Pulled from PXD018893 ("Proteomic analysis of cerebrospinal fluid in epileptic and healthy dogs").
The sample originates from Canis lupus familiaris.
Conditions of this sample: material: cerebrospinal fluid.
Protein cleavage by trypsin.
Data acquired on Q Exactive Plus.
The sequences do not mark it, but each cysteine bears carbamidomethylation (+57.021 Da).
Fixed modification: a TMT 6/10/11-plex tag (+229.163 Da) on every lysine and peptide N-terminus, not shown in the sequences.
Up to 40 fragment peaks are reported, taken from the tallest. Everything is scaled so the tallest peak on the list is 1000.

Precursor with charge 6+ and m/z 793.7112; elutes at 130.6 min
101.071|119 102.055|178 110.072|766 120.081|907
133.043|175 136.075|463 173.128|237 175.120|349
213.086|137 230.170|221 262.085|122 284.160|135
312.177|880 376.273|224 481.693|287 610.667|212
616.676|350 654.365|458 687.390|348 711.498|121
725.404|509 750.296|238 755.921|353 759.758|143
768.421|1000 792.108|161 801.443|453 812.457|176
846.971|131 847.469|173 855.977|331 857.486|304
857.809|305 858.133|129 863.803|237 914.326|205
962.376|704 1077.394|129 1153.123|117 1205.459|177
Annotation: 101.07 immonium Q; 102.06 immonium E; 110.07 immonium H; 120.08 immonium F; 133.04 immonium C(cam); 136.08 immonium Y; 175.12 y1; 213.09 internal DP; 230.17 whole tag; 262.09 internal TC; 312.18 y2; 481.69 y7^2; 616.68 b12^3; 654.37 b13^3; 687.39 b14^3; 725.40 b15^3; 750.30 y5; 755.92 b9^2; 768.42 b16^3; 801.44 b17^3; 812.46 b10^2; 846.97 b11-H2O^2; 847.47 b11-NH3^2; 855.98 b11^2; 962.38 y7; 1077.39 y8; 1205.46 y10
Leading candidate: KFPSSTFEQISHLVNEVVSLTETCCAEGADPDCYDHR (90%)
Modifications: only the fixed ones | Formula: C198[13C]8H316N52[15N]2O69S3 | Calculated monoisotopic mass: 4756.2249 Da | Precursor error: -0.3 ppm | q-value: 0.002 | Observed mass: 4756.224 Da | Order taken from the database: K1-Q9, V18-E27, G28-A29, P31-D32, C33-D35